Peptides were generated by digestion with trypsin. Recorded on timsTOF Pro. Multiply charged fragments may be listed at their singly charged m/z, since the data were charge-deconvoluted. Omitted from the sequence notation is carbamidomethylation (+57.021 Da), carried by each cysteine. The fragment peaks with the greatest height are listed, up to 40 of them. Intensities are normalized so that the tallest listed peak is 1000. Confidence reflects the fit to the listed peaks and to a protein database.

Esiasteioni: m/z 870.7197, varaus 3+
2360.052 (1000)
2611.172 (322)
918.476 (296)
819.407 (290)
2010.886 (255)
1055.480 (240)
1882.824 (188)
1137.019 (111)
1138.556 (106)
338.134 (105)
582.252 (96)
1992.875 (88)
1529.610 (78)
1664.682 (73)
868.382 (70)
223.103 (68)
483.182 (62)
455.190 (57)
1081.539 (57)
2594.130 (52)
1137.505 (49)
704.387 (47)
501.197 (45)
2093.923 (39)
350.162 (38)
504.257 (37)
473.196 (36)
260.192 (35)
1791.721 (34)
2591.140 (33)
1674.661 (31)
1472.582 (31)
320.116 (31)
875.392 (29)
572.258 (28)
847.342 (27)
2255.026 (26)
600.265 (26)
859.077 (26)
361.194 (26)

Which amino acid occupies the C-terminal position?
K, lysine.

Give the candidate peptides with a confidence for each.
SYSYVQFHCNADGYVDSIEDIK
Confidence in the match: almost certain, 99%

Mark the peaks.
y(20)+ (2360.05); y(8)+ (918.48); y(7)+ (819.41); y(17)+ (2010.89); y(18)++ (1055.48); y(16)+ (1882.82); y(19)++ (1137.02); y(10)+ (1138.56); b(3)+ (338.13); b(5)-H2O+ (582.25); y(17)-H2O+ (1992.88); b(13)+ (1529.61); y(15)++ (868.38); b(4)-H2O+ (483.18); y(9)+ (1081.54); y(6)+ (704.39); b(4)+ (501.20); b(14)-H2O+ (1674.66); b(12)+ (1472.58); b(7)+ (875.39); b(5)+ (600.27)